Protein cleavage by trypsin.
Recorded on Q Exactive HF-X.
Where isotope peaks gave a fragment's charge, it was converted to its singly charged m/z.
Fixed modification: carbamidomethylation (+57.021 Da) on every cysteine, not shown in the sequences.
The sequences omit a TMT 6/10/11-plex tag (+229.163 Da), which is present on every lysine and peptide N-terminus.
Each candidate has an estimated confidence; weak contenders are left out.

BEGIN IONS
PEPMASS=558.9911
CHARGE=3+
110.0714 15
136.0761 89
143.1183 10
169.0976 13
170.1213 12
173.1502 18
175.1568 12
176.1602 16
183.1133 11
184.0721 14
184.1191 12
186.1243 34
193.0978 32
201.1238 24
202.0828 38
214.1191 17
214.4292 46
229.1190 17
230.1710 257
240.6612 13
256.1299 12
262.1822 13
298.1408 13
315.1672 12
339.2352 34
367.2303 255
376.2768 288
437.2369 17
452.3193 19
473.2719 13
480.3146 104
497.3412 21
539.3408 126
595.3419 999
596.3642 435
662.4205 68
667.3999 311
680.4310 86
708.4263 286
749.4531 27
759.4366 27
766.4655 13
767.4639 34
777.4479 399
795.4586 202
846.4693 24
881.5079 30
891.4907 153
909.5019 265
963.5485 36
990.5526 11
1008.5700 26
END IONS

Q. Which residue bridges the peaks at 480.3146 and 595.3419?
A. It works out to 115.0273, which fits aspartate (D) (residue mass 115.0269).

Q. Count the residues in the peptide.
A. Number of residues: 11.

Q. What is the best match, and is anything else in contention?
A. {"HLDLSNVAGYK": "99%"}

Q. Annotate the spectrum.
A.
  110.0714 imm(H)
  136.0761 imm(Y)
  183.1133 internal-LS-H2O
  184.0721 internal-SN-H2O
  184.1191 b1^2+
  186.1243 internal-NV-CO
  201.1238 internal-LS
  202.0828 internal-SN
  214.1191 internal-NV
  229.1190 internal-LD
  230.1710 cleaved tag
  240.6612 b2^2+
  315.1672 internal-LSN
  339.2352 a1
  367.2303 b1
  376.2768 y1
  452.3193 a2
  480.3146 b2
  539.3408 y2
  595.3419 b3
  596.3642 y3
  667.3999 y4
  680.4310 a4
  708.4263 b4
  766.4655 y5
  767.4639 a5
  777.4479 b5-H2O
  795.4586 b5
  881.5079 a6
  891.4907 b6-H2O
  909.5019 b6
  990.5526 b7-H2O
  1008.5700 b7

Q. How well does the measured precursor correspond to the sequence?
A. Referenced to the computed m/z of 558.9908, the error is +0.5 ppm.

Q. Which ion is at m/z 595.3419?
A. The ion at m/z 595.3419 is b3, corresponding to the first 3 residues (HLD), charge 1+.

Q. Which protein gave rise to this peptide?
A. Protein kinase C and casein kinase substrate in neurons protein 2 (PACSIN2, Q9UNF0), residues 254 to 264.